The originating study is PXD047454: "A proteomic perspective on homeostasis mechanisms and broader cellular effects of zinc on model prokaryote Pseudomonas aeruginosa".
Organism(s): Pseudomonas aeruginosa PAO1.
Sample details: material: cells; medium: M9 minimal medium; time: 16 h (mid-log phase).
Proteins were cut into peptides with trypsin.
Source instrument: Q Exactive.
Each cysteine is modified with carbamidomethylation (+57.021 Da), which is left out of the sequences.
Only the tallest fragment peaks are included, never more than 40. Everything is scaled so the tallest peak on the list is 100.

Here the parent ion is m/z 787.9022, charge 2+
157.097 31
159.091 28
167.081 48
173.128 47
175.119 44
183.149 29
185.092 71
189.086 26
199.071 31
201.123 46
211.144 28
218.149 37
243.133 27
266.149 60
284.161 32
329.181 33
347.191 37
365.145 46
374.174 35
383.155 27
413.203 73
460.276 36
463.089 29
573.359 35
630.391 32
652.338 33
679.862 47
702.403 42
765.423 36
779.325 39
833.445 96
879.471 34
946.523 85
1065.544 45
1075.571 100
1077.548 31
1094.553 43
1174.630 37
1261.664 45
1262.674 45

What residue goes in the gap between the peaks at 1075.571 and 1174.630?
Observed difference: 99.059. Matching residue: valine (V). Residue mass: 99.068.

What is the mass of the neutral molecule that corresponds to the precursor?
1573.790 Da. Working: subtract the proton mass 1.00728 from the m/z, then multiply by 2.

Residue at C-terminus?
Lysine (K).

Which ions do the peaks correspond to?
218.149 → y_2 +AK
347.191 → y_3 +E
460.276 → y_4 +I
573.359 → y_5 +L
702.403 → y_6 +E
833.445 → y_7 +M
946.523 → y_8 +I
1075.571 → y_9 +E
1174.630 → y_10 +V
1261.664 → y_11 +S
679.862 → y_12++ +P
201.123 → y_2-NH3
329.181 → y_3-H2O
199.071 → b_2-H2O
383.155 → b_4-H2O
189.086 → a_2
157.097 → internal SP-CO
167.081 → internal SP-H2O
185.092 → internal SP
243.133 → internal EI
266.149 → internal PSV-H2O
284.161 → internal PSV
374.174 → internal EIM
413.203 → internal PSVE
1262.674 → y_11 isotope

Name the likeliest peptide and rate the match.
ESPSVEIMELIEAK 99%
Further peaks fit a co-eluting peptide: MKDDEWFDVVNTNLNSLYR [z=3] - y_1 175.119, y_5 652.338, y_6 765.423, y_7 879.471, y_9 1094.553